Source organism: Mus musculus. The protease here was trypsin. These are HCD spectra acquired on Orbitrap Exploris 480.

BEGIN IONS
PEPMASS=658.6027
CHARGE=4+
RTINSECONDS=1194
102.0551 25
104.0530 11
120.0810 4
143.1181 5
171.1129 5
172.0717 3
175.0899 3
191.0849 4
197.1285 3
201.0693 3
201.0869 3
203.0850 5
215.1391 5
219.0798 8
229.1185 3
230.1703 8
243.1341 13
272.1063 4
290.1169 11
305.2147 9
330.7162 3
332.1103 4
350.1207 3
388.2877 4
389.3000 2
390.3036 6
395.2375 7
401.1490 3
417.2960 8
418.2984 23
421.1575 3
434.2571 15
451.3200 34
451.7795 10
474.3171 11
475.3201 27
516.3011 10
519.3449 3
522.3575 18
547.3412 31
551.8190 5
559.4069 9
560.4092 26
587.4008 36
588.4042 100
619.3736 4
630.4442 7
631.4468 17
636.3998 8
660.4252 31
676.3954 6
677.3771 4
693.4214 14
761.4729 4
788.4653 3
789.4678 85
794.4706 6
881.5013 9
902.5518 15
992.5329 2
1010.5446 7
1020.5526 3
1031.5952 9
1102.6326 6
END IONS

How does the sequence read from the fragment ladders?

For precursor m/z 658.6027 and charge 4+: neutral mass 2630.382 Da.

y ladder, read from the C-terminal end, beginning with water plus a proton (19.018):
y1 451.3200: +432.3022 = K(+304.21)
y2 522.3575: +71.0375 = A
y3 636.3998: +114.0423 = N
y4 693.4214: +57.0216 = G
y5 794.4706: +101.0492 = T
y6 881.5013: +87.0307 = S
y7 1010.5446: +129.0433 = E
Delta (MH+ - last y): 1620.84 = a gap (residues unknown)

Starting from a proton (1.007), the b series reads from the N-terminus:
b1 434.2571: +433.2498 = E with the terminal +304.21
b2 547.3412: +113.0841 = L/I
b3 660.4252: +113.0840 = L/I
b4 789.4678: +129.0426 = E
b5 902.5518: +113.0840 = L/I
b6 1031.5952: +129.0434 = E
b7 1102.6326: +71.0374 = A

From b 1102.6326, y 1010.5446 and the neutral mass: 519.22 = a gap (residues unknown)

Sequence with mass gaps: [+304.2071]-ELLELEA[519.22 Da]ESTGNAK[+304.2071]. I and L are not distinguished.

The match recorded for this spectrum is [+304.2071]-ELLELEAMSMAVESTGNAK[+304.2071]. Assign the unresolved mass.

519.22 = MSMAV (calculated 519.219)
The whole peptide comes to 2630.379 Da, against 2630.382 measured.

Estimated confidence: secure, 99%
Identified fragments: 789.4678 (b4), 451.3200 (y1), 660.4252 (b3), 547.3412 (b2), 102.0551 (imm(E)), 522.3575 (y2), 434.2571 (b1), 902.5518 (b5), 693.4214 (y4), 243.1341 (int LE), 104.0530 (imm(M)), 290.1169 (int AMS), 305.2147 (cleaved tag), 1031.5952 (b6), 881.5013 (y6), 636.3998 (y3), 219.0798 (int MS), 1010.5446 (y7), 1102.6326 (b7), 794.4706 (y5), 676.3954 (y4-NH3), 203.0850 (int AM), 143.1181 (int AV-CO), 171.1129 (int AV), 215.1391 (int LE-CO), 272.1063 (int AMS-H2O), 191.0849 (int MS-CO), 619.3736 (y3-NH3), 761.4729 (a4), 332.1103 (int MSM-H2O), 175.0899 (int AM-CO), 229.1185 (int VE), 201.0869 (int EA), 172.0717 (int GN), 201.0693 (int MS-H2O), 421.1575 (int AMSM), 519.3449 (a2), 350.1207 (int MSM), 992.5329 (y7-H2O)